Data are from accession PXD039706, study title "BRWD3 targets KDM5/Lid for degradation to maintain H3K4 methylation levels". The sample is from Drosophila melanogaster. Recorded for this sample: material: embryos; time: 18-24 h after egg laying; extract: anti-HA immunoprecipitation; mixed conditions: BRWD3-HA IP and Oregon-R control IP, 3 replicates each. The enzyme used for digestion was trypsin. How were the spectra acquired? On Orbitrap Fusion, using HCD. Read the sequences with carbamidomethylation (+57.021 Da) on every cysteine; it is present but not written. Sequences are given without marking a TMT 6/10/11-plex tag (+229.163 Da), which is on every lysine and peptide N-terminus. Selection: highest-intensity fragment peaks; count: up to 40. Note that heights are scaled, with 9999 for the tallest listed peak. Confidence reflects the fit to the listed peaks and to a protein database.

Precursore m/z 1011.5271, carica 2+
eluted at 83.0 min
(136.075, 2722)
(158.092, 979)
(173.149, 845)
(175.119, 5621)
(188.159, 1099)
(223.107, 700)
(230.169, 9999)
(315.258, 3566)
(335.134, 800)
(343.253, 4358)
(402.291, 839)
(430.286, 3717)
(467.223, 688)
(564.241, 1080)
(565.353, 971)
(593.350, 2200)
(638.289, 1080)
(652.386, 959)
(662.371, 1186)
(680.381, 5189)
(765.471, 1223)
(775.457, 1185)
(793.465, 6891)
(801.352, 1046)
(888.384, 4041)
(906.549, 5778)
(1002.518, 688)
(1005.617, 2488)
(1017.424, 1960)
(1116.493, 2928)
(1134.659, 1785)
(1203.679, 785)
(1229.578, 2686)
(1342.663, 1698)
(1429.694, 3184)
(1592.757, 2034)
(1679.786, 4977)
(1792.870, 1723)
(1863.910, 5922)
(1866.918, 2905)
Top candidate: LSYSLIVESYGNYER
P(correct): 99%
Modifications: only the fixed ones
Formula: C89[13C]4H141N20[15N]O29
Matched intensity: 87%
Backbone bonds with an ion: 12 of 14
From protein: Terribly reduced optic lobes, isoform BD (trol, A0ACD4DAU3)
Measured neutral mass: 2021.040 Da
Order not shown by the fragments: G11-N12, Y13-E14
Matched peaks: 136.075 = immonium Y | 158.092 = y1-NH3 | 175.119 = y1 | 230.169 = tag ion | 315.258 = a1 | 335.134 = int. YGN | 343.253 = b1 | 402.291 = a2 | 430.286 = b2 | 467.223 = y3 | 564.241 = y4-NH3 | 565.353 = a3 | 593.350 = b3 | 638.289 = y5 | 652.386 = a4 | 662.371 = b4-H2O | 680.381 = b4 | 765.471 = a5 | 775.457 = b5-H2O | 793.465 = b5 | 801.352 = y6 | 888.384 = y7 | 906.549 = b6 | 1002.518 = p-H2O++ | 1005.617 = b7 | 1017.424 = y8 | 1116.493 = y9 | 1134.659 = b8 | 1203.679 = b9-H2O | 1229.578 = y10 | 1342.663 = y11 | 1429.694 = y12 | 1592.757 = y13 | 1679.786 = y14